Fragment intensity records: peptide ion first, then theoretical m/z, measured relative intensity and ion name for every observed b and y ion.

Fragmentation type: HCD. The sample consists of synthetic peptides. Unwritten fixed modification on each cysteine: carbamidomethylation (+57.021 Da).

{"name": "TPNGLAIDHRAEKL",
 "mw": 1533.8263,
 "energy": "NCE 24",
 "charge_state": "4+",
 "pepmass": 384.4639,
 "mz_array": [132.10,199.11,251.82,260.20,290.16,308.69,327.85,351.53,370.17,377.22,408.23,434.74,446.25,460.28,468.58,478.60,483.26,491.28,526.80,554.29,583.34,611.85,616.38,668.87,753.44,868.46],
 "intensity_array": [0.07,0.08,0.13,0.08,0.04,0.01,0.18,0.22,0.52,0.75,0.05,1.00,0.03,0.01,0.02,0.56,0.28,0.69,0.89,0.20,0.06,0.16,0.03,0.13,0.06,0.07],
 "ann": ["y1+","b2+","y6+++","y2+","y7+++","y5++","y8+++","y9+++","b4+","y6++","y11+++","y7++","y12+++","y4+","b13+++","y13+++","b5+","y8++","y9++","b6+","y10++","y11++","y5+","y12++","y6+","y7+"]}

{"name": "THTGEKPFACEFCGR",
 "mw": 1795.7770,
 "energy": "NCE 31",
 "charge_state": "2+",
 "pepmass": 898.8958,
 "mz_array": [175.12,232.14,239.11,340.16,392.17,397.18,526.23,539.24,572.24,654.32,668.28,729.32,751.37,779.84,828.31,848.37,969.48,1046.42,1129.51,1143.47,1258.55,1271.57,1400.61,1457.63,1558.68,1622.67],
 "intensity_array": [0.03,0.03,0.70,0.24,0.03,0.05,0.26,0.09,0.02,0.21,0.04,0.02,0.01,0.28,0.07,0.10,0.02,0.06,0.01,1.00,0.02,0.18,0.04,0.20,0.19,0.01],
 "ann": ["y1+","y2+","b2+","b3+","y3+","b4+","b5+","y4+","y9++","b6+","y5+","y12++","b7+","y13++","y6+","y14++","b9+","y8+","b10+","y9+","b11+","y10+","y11+","y12+","y13+","b14+"]}

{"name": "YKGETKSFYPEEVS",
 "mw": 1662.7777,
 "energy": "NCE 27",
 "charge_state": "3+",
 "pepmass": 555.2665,
 "mz_array": [106.05,205.12,292.17,334.16,349.19,354.19,471.24,478.23,543.26,552.77,560.26,579.28,601.30,665.82,723.32,730.34,779.87,794.40,941.47,1104.54,1330.63,1459.67],
 "intensity_array": [0.41,0.12,0.10,0.01,0.01,0.01,0.01,0.03,0.01,0.16,0.02,0.02,0.06,0.31,0.01,1.00,0.20,0.01,0.02,0.11,0.01,0.01],
 "ann": ["y1+","y2+","b2+","y3+","b3+","b6++","b8++","b4+","y9++","b9++","y5+","b5+","b10++","b11++","y6+","b12++","b13++","b7+","b8+","b9+","b11+","b12+"]}

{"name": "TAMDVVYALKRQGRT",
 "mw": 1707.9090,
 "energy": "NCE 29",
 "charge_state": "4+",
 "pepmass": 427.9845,
 "mz_array": [120.07,173.09,309.18,364.88,373.23,397.90,419.16,429.77,430.93,461.25,465.29,469.27,512.95,518.23,536.63,546.82,596.35,645.89,703.40,768.92],
 "intensity_array": [0.03,0.16,0.01,0.06,0.04,0.02,0.07,0.10,0.01,0.02,0.32,0.01,0.06,0.06,0.02,1.00,0.55,0.35,0.61,0.02],
 "ann": ["y1+","b2+","y5++","y9+++","y6++","y10+++","b4+","y7++","y11+++","y4+","y8++","y12+++","y13+++","b5+","y14+++","y9++","y10++","y11++","y12++","y13++"]}

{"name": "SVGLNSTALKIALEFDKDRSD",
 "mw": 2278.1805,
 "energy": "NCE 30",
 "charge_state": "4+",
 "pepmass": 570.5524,
 "mz_array": [134.04,187.11,221.08,244.13,310.65,357.21,368.17,377.18,441.70,479.58,492.20,506.22,517.28,540.96,562.76,574.64,598.28,603.65,620.30,641.67,654.83,679.36,698.37,718.87,731.39,735.33,775.41,810.93,861.46,882.40,904.97,961.99,1011.44,1124.52,1195.56,1308.64,1436.74],
 "intensity_array": [0.01,0.46,0.01,0.10,0.06,0.01,0.02,0.05,0.10,0.01,0.04,0.03,0.01,0.01,0.04,0.03,0.05,0.09,0.07,0.36,0.08,0.09,1.00,0.08,0.01,0.06,0.09,0.14,0.13,0.07,0.16,0.23,0.05,0.03,0.04,0.02,0.01],
 "ann": ["y1+","b2+","y2+","b3+","y5++","b4+","y6++","y3+","y7++","y12+++","y4+","y8++","y13+++","y14+++","y9++","y15+++","y10++","y16+++","y5+","y17+++","y11++","y18+++","y19+++","y12++","y20+++","y6+","y13++","y14++","y15++","y7+","y16++","y17++","y8+","y9+","y10+","y11+","y12+"]}

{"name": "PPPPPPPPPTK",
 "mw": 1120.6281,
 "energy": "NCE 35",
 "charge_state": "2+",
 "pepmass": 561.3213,
 "mz_array": [147.11,195.11,292.17,318.69,345.21,367.22,389.22,415.74,442.27,464.27,486.27,512.79,539.32,583.32,636.37,680.38,733.42,830.48,927.53],
 "intensity_array": [0.43,0.54,0.55,0.11,0.09,0.45,0.19,0.89,0.24,1.00,0.10,0.75,0.46,0.06,0.54,0.05,0.85,0.35,0.21],
 "ann": ["y1+","b2+","b3+","y6++","y3+","y7++","b4+","y8++","y4+","y9++","b5+","y10++","y5+","b6+","y6+","b7+","y7+","y8+","y9+"]}

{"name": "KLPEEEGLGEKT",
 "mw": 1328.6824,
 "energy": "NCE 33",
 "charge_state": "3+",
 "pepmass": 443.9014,
 "mz_array": [120.07,217.62,234.64,242.19,248.16,274.16,299.17,302.67,339.24,363.69,377.20,392.20,434.22,468.28,544.76,547.31,597.32,604.33,726.37,733.37,783.39,862.42,896.47,991.46],
 "intensity_array": [0.11,0.04,0.01,0.17,0.60,0.08,0.02,0.01,0.05,0.03,0.08,0.01,1.00,0.19,0.02,0.12,0.20,0.27,0.02,0.04,0.21,0.01,0.01,0.01],
 "ann": ["y1+","y4++","b4++","b2+","y2+","y5++","b5++","y6++","b3+","b6++","y3+","b7++","y4+","b4+","y10++","y5+","b5+","y6+","b6+","y7+","b7+","y8+","b8+","y9+"]}

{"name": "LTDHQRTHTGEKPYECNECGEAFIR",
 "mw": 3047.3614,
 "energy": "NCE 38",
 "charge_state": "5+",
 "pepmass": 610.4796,
 "mz_array": [175.12,215.14,218.14,288.20,435.27,495.25,506.31,545.77,555.61,574.28,598.62,635.35,638.81,651.97,689.98,692.37,702.85,733.00,751.38,751.38,852.40,989.49,1276.60],
 "intensity_array": [0.51,0.08,0.04,0.28,0.57,0.08,1.00,0.05,0.04,0.04,0.09,0.30,0.27,0.07,0.11,0.73,0.14,0.05,0.06,0.06,0.24,0.05,0.06],
 "ann": ["y1+","b2+","y3++","y2+","y3+","b8++","y4+","b9++","b14+++","b10++","b15+++","y5+","b11++","b16+++","b17+++","y6+","b12++","b18+++","b13++","b6+","y7+","b8+","b11+"]}

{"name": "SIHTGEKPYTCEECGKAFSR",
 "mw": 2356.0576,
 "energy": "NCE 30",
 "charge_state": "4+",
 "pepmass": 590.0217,
 "mz_array": [175.12,201.12,262.15,304.68,333.19,338.18,409.22,413.21,425.72,439.23,477.73,480.26,496.25,507.26,535.57,542.25,564.90,578.26,608.35,621.28,622.26,625.29,640.29,650.29,665.37,672.79,673.97,702.32,719.65,753.39,754.32,766.84,802.85,825.40,846.85,954.45,959.92,1010.45],
 "intensity_array": [0.04,0.07,0.04,0.04,0.04,0.33,0.11,0.12,0.03,0.12,0.06,0.36,0.03,0.06,0.42,0.05,0.03,0.11,0.05,0.03,0.17,0.11,0.33,0.03,0.09,0.42,1.00,0.06,0.60,0.11,0.19,0.04,0.46,0.07,0.06,0.03,0.04,0.05],
 "ann": ["y1+","b2+","y2+","y5++","y6++","b3+","y3+","y7++","b8++","b4+","y8++","y4+","b5+","b9++","y13+++","y9++","b14+++","y14+++","y5+","y15+++","y10++","b6+","y16+++","b17+++","y6+","y11++","y17+++","b12++","y18+++","b7+","y12++","b13++","y13++","y7+","b14++","y8+","y16++","y17++"]}